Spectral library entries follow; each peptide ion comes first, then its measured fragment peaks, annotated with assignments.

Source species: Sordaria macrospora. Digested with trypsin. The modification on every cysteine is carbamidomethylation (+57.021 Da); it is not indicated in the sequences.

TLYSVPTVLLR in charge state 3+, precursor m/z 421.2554
87.1000(42);
101.0714(93);
104.0532(35);
116.0705(12);
126.4685(10);
126.4884(11);
136.0758(267) Imm-Y;
142.1226(14);
153.1018(13);
158.0920(32) y1-NH3+;
159.1127(42);
169.1336(17);
171.1129(63) internal-PT-CO;
175.1189(357) y1+;
178.0854(15);
181.0974(30) internal-PT-H2O;
183.1132(20) internal-TV-H2O;
185.1640(13) internal-VL-CO;
186.1233(43);
187.1440(999) a2+;
198.6196(14);
199.1084(35) internal-PT;
199.1802(71) internal-LL-CO;
201.1232(28) internal-TV;
213.1602(13) internal-VL;
214.1179(10);
215.1392(255) b2+;
217.1369(60);
223.1079(82) internal-YS-CO;
227.1749(24) internal-LL;
228.1350(24);
232.6292(15);
233.0917(124) internal-YS-H2O;
245.1315(16);
249.1593(46) internal-LY-CO;
251.1025(140) internal-YS;
252.1344(14);
270.1453(27);
271.1760(58) y2-NH3+;
273.1191(29);
277.1548(27) internal-LY;
280.1648(30) internal-VPT-H2O;
283.1393(12);
285.2279(41);
288.2025(136) y2+;
290.1464(60);
298.1760(22) internal-VPT;
301.8318(21);
304.1657(10);
314.1527(14);
324.1914(16);
332.1593(76);
340.7258(21) y6-H2O++;
346.1751(32);
349.7317(137) y6++;
359.1742(75);
365.2172(19);
378.2023(42) b3+;
383.2281(61);
384.2625(26) y3-NH3+;
401.2868(373) y3+;
403.2306(369);
411.2570(11) internal-PTVL;
415.1982(15);
447.2223(100) b4-H2O+;
458.2435(18);
465.2352(35) b4+;
500.3549(334) y4+;
516.3141(233);
518.2976(16);
528.2778(33);
536.3096(16);
546.2937(71) b5-H2O+;
557.3796(10);
583.3950(24) y5-H2O+;
601.4023(324) y5+;
611.3885(247);
615.2864(11);
630.3982(14);
680.4440(655) y6-H2O+;
698.4548(390) y6+;
735.4744(11);
779.5165(64) y7-H2O+;
797.5134(13);
804.4635(20);
826.0015(11);
866.5489(113) y8-H2O+;
884.5520(33) y8+
Estimated probability: 99%

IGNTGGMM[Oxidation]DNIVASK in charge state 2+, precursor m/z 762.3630
109.0270(51);
110.0718(28);
126.0551(131);
126.4370(45);
126.4557(25);
127.0390(97);
129.1022(281) y1-H2O+;
130.0868(94) y1-NH3+;
136.0754(54);
138.0550(126);
143.0808(23);
143.1176(21) a2+;
145.0497(37);
147.1129(252) y1+;
159.0750(28) internal-TG;
163.0600(57);
168.0653(98);
170.0926(37);
171.0767(79);
171.1126(219) b2+;
175.1185(56);
186.0748(22);
188.1031(93) internal-NT-CO;
198.0874(62) internal-NT-H2O;
204.0864(168);
216.0975(260) internal-NT;
216.1348(103) y2-H2O+;
227.1131(25);
233.1286(31);
234.1446(593) y2+;
243.0263(192);
244.1655(120);
249.1591(48);
255.1088(60) internal-GNT-H2O;
273.1177(166) internal-GNT;
285.1557(309) b3+;
287.1707(58) y3-H2O+;
293.1128(24);
301.7908(71);
305.1815(999) y3+;
312.1287(31);
313.1132(57);
330.1407(28) internal-GNTG;
340.1968(37);
341.1836(58);
343.1361(114);
358.2096(39) a4+;
368.1933(89) b4-H2O+;
370.1365(43);
386.2027(140) b4+;
404.2495(606) y4+;
406.1985(61);
425.2192(33) b5-H2O+;
426.1948(29) b5-NH3+;
443.2229(35) b5+;
477.2377(25);
483.2204(44) b6-NH3+;
490.1900(56);
501.1730(41);
517.3353(111) y5+;
611.2791(50) y12-H2O++;
614.2527(41) b7-NH3+;
615.3282(55);
620.2916(59) y12++;
631.3806(184) y6+;
668.3157(46);
713.3969(50);
718.2488(55);
730.3481(59);
734.3987(763);
746.4034(346) y7+;
753.3403(45);
805.4128(50);
814.9014(13);
829.4473(225);
893.4447(365) y8+;
943.4300(67);
960.4718(113);
989.3585(80);
1017.5007(258) y10-CH4SO+;
1024.4883(233) y9+;
1074.5178(582) y11-CH4SO+;
1081.5066(564) y10+;
1089.4302(47);
1102.4517(55) b11-H2O+;
1120.4747(126) b11+;
1138.5219(922) y11+;
1175.5472(141);
1239.5787(289) y12+;
1410.6252(101) y14+;
1424.7170(47);
1627.7919(254)
Estimated probability: 98%